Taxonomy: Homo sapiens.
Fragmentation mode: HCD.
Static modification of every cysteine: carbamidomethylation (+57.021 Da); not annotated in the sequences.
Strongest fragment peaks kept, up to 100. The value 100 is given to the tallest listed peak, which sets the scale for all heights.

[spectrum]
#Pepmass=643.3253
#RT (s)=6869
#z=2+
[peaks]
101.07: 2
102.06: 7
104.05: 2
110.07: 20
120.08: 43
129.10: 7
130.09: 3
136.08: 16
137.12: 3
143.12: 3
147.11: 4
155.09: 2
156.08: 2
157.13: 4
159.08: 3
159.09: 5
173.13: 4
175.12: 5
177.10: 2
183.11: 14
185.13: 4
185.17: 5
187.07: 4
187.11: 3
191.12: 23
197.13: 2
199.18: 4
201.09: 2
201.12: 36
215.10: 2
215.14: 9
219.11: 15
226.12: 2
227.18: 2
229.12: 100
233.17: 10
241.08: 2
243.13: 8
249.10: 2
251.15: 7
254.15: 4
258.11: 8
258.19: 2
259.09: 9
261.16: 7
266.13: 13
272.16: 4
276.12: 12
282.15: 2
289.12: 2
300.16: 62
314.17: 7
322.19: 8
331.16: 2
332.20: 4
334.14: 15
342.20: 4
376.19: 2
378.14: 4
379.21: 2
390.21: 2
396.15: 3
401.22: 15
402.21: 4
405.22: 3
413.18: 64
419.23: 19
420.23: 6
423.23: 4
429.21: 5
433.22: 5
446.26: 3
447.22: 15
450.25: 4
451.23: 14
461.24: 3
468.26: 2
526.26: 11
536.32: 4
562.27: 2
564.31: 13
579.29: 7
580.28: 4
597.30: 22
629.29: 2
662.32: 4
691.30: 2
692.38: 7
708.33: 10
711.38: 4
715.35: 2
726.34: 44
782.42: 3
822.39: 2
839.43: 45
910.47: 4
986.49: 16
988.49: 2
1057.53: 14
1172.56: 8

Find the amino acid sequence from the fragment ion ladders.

At charge 2+, a precursor m/z of 643.3253 gives a neutral mass of 1284.636 Da.

y ladder, starting at 19.018 for water plus a proton, read from the C-terminus:
y2 276.12: +257.10 = tentatively A + W, or C(+57.02) + P, or E + Q, order unknown
y3 413.18: +137.06 = H
y4 526.26: +113.08 = L/I
y5 597.30: +71.04 = A
y6 726.34: +129.04 = E
y7 839.43: +113.09 = L/I
y8 986.49: +147.06 = F
y9 1057.53: +71.04 = A
y10 1172.56: +115.03 = D
From the last y ion to the whole peptide (MH+): 113.08 = L/I

b series read N-terminus first; origin at a proton (1.007):
b2 229.12: +228.11 = tentatively D + L/I, or E + V, or M + P, order unknown
b3 300.16: +71.04 = A
b4 447.22: +147.06 = F

Together the steps give LDAFLEALH[gap 257.10], with each open stretch written as its mass. L = Leu or Ile.

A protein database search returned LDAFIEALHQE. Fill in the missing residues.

QE weighs 257.101, for the gap of 257.10.
The peptide's calculated mass is 1284.635 Da.

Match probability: 99%
Fragment annotation: 101.07 is Imm-Q; 102.06 is Imm-E; 110.07 is Imm-H; 120.08 is Imm-F; 157.13 is int(AL-CO); 159.08 is int(DA-CO); 185.13 is int(AL); 187.07 is int(DA); 191.12 is int(AF-CO); 201.09 is int(EA); 201.12 is a2; 215.14 is int(IE-CO); 219.11 is int(AF); 229.12 is b2; 233.17 is int(FI-CO); 243.13 is int(IE); 251.15 is int(LH); 258.11 is y2-H2O; 259.09 is y2-NH3; 261.16 is int(FI); 266.13 is int(HQ); 272.16 is a3; 276.12 is y2; 282.15 is b3-H2O; 300.16 is b3; 314.17 is int(IEA); 322.19 is int(ALH); 332.20 is int(AFI); 334.14 is int(DAF); 379.21 is int(LHQ); 396.15 is y3-NH3; 413.18 is y3; 419.23 is a4; 429.21 is b4-H2O; 447.22 is b4; 450.25 is int(ALHQ); 451.23 is int(EALH); 461.24 is int(AFIE); 526.26 is y4; 579.29 is y5-H2O; 597.30 is y5; 708.33 is y6-H2O; 726.34 is y6; 822.39 is y7-NH3; 839.43 is y7; 986.49 is y8; 1057.53 is y9; 1172.56 is y10